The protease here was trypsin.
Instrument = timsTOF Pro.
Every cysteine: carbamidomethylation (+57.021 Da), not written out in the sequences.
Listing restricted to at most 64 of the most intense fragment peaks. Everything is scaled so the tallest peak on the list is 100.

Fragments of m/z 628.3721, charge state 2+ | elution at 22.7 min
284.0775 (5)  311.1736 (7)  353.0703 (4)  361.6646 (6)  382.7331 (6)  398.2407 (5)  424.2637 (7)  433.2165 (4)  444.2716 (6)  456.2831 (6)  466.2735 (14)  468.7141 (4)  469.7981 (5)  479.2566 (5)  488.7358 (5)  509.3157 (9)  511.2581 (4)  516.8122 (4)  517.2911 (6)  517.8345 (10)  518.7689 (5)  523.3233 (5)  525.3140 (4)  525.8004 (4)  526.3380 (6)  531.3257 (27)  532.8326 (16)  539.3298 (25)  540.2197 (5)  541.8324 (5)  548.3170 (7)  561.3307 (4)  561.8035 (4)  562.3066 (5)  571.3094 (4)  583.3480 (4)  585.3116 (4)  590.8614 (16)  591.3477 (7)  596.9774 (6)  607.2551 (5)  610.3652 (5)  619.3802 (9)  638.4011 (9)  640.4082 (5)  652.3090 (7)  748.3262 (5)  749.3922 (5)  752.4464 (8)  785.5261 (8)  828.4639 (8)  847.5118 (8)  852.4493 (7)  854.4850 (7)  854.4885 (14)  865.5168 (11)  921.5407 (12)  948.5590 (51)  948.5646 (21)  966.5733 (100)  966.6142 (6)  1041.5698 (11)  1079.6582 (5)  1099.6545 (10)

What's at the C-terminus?
G, glycine.

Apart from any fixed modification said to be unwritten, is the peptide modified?
Modifications to report: none.

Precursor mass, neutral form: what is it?
1254.730 Da, i.e. (m/z − 1.00728) × 2.

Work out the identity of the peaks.
539.33,b6
638.40,b7
752.45,b8
865.52,b9
966.57,b10
1079.66,b11
590.86,b12^2
591.35,y12-17^2
847.51,b9-18
424.26,b9-18^2
948.56,b10-18
531.33,b11-18^2
398.24,int(AVNI)

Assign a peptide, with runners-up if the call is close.
- GKGPKAVNITITG	high

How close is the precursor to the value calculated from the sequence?
The calculated m/z equals 628.3721; accordingly, the error equals 0.0 ppm.

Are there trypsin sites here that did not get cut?
Yes, 2: after K2 and K5.

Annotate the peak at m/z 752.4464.
Identity of m/z 752.4464: b8 - the first 8 residues (GKGPKAVN), charge 1+.